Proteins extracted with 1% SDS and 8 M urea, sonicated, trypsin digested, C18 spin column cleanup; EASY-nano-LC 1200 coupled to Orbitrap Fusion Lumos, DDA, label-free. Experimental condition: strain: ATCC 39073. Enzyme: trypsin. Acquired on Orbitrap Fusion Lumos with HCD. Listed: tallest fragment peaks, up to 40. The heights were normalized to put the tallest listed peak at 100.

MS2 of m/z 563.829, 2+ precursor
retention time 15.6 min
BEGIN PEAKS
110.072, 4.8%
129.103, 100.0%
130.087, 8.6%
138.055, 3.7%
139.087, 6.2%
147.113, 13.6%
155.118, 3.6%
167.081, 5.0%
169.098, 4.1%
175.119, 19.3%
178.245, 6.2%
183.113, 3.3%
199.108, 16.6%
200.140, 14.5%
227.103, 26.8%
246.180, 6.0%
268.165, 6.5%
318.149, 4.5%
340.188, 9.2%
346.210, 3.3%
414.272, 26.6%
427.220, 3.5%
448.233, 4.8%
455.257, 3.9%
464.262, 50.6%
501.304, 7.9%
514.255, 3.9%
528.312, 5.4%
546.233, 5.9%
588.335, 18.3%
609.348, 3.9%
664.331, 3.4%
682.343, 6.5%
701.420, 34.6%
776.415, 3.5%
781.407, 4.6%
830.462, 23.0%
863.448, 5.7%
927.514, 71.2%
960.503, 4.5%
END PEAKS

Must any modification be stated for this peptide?
None to report.

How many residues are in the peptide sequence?
It has 11 residues.

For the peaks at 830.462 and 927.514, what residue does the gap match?
Between the peaks lies a gap of 97.052, matching proline (P), for which the residue mass is 97.053.

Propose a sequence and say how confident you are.
AKPELSSPAVK, probability 99%

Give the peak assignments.
mz,ion
129.103,y1-H2O
927.514,y9
464.262,y9++
701.420,y7
227.103,int(PE)
414.272,y4
830.462,y8
588.335,y6
199.108,int(PE-CO)
200.140,b2
147.113,y1
340.188,int(PEL)
130.087,y1-NH3
501.304,y5
268.165,int(PAV)
246.180,y2
528.312,y10++
169.098,int(PA)
455.257,y9-H2O++
514.255,int(PELSS)
427.220,int(PELS)
183.113,b2-NH3

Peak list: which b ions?
b2.

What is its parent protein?
Alpha-ribazole transporter (Moth_0191, Q2RM13), residues 2 to 12.